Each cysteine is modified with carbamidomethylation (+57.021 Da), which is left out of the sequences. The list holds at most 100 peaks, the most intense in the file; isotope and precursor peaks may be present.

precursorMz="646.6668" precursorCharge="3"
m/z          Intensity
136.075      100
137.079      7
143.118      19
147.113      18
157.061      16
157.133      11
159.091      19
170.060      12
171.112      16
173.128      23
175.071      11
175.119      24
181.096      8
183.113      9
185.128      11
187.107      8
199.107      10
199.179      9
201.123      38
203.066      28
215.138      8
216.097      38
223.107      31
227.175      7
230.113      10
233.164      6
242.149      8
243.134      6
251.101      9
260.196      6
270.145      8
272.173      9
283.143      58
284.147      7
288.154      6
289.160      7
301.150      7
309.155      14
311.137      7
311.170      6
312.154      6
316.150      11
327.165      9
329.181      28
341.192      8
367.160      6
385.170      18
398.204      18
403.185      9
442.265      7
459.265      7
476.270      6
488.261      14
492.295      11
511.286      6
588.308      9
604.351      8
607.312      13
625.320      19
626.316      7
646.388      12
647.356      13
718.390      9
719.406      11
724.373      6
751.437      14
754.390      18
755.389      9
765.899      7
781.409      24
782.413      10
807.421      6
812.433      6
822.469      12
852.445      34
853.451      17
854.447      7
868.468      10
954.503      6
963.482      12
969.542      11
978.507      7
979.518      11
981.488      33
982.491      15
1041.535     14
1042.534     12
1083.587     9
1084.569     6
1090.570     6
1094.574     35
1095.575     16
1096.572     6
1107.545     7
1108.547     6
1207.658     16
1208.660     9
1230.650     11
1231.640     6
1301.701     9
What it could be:
1. YFPTQAFNFAFKDTIK - secure
Precursor error: +3.2 ppm | Organism: Phaeodactylum tricornutum | Precursor neutral mass: 1936.979 Da
Fragment matches:
* 136.08 = Imm-Y
* 283.14 = a2
* 147.11 = y1
* 398.20 = int(PTQA)
* 751.44 = y6
* 309.16 = int(PTQ-H2O)
* 607.31 = y10-NH3++
* 822.47 = y7
* 969.54 = y8
* 1230.65 = y10
* 1083.59 = y9
* 327.17 = int(PTQ)
* 1301.70 = y11
* 301.15 = int(TQA)
* 284.15 = a2 13C
* 311.14 = b2
* 137.08 = Imm-Y 13C
* 765.90 = y13++
* 260.20 = y2
* 476.27 = y4

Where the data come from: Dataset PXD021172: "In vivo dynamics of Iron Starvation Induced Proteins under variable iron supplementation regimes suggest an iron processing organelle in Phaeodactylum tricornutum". The sample originates from Phaeodactylum tricornutum. Sample details: material: cells. Protein cleavage by trypsin. Measurements were performed with Q Exactive Plus as the instrument.